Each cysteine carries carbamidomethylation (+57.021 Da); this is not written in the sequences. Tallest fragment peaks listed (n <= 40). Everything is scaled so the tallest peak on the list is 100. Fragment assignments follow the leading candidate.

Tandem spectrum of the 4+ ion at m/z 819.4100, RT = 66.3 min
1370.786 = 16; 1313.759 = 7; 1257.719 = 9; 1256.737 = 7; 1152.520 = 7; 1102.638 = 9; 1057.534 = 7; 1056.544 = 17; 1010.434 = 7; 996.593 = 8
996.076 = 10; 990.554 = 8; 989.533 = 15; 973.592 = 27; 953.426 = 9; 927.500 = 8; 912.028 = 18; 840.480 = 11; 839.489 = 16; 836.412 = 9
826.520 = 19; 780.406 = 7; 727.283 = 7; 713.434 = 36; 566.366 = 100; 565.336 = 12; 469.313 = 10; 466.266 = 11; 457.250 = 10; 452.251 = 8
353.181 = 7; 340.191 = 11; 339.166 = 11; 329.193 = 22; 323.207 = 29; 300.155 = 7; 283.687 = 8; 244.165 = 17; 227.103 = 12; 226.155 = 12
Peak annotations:
ion	m/z
y2-H2O	226.155
int. PE	227.103
y2	244.165
y5(2+)	283.687
int. PPK	323.207
y4	469.313
y5	566.366
y6	713.434
y7	826.520
y17(2+)	912.028
y8	973.592
y19(2+)	996.076
y11	1256.737
y12	1313.759
y13	1370.786
Ranking:
  [+43.0058]-CDTPPPCPRCPAPELLGGPSVFLFPPKPK, 90%
Modifications: carbamylation on the N-terminus
Molecular formula: C148H228N38O40S3
Theoretical neutral mass: 3273.6137 Da
Precursor error: -0.9 ppm
Explained intensity: 57%
Bonds covered: 11 of 28
Protein's organism: Homo sapiens
Neutral mass: 3273.611 Da

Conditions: The sample derives from Homo sapiens. Note that fragmentation was by HCD.